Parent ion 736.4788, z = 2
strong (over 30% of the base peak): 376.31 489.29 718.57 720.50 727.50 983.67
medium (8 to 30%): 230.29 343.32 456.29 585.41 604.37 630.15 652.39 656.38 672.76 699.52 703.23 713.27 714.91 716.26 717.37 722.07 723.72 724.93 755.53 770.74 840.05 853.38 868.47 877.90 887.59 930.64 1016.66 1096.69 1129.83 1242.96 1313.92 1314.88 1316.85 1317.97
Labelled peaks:
376.31: y1
489.29: y2
604.37: y3
717.37: y4
887.59: y5
1016.66: y6
1129.83: y7
343.32: b1
456.29: b2
585.41: b3
755.53: b4
868.47: b5
983.67: b6
1096.69: b7
699.52: y4-H2O
727.50: p-H2O++
Peptide matches:
* [+229.1629]-LIEK[+42.0106]LDIK[+229.1629] (99%)
Modifications: a TMT 6/10/11-plex tag on the N-terminus, acetylation on K4 and a TMT 6/10/11-plex tag on K8
Monoisotopic mass: 1470.9427 Da
Mass error: +0.2 ppm
Share of listed intensity explained: 54%
Bond coverage: 7 of 7
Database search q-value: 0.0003
Neutral mass: 1470.943 Da

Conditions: Species of origin: Homo sapiens. The digest was prepared with trypsin. The peptide ions were fragmented by CID; the mass spectrometer was Orbitrap Fusion. The fragment scans are low resolution (about ±0.5 m/z).